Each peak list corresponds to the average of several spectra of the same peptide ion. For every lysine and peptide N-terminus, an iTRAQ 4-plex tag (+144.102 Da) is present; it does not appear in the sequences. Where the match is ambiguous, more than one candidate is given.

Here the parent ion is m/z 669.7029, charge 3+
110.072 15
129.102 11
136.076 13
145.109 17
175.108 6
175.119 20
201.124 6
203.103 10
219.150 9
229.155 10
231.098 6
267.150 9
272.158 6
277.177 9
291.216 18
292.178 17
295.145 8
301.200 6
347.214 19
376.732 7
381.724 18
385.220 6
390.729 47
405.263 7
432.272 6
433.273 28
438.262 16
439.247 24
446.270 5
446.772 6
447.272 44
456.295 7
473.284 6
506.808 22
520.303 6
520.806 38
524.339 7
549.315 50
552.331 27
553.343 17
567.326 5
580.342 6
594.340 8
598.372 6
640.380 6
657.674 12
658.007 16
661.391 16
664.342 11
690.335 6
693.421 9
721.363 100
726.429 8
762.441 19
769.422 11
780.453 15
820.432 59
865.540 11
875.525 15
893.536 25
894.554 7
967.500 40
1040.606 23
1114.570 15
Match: KFESLFFVGDFNIR (99%)
Mods: only the fixed ones | Explained intensity: 62% | Backbone bonds with an ion: 9 of 13 | Order not fixed by the main ion series: K1-E3, F11-I13
Peak assignments: cleaved tag at 145.109, y1 at 175.119, SL internal at 201.124, FF-CO internal at 267.150, FF internal at 295.145, b3 2+ at 347.214, b4-H2O 2+ at 381.724, y3-NH3 at 385.220, b4 2+ at 390.729, b5-H2O 2+ at 438.262, b5 2+ at 447.272, b6 2+ at 520.806, y4 at 549.315, b7 2+ at 594.340, y5 at 664.342, b3 at 693.421, y6 at 721.363, b4-H2O at 762.441, b4 at 780.453, y7 at 820.432, a5 at 865.540, b5-H2O at 875.525, b5 at 893.536, b5 M+1 at 894.554, y8 at 967.500, b6 at 1040.606, y9 at 1114.570

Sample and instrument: The sample was obtained from Plasmodium falciparum. The technique used to fragment the peptides was HCD.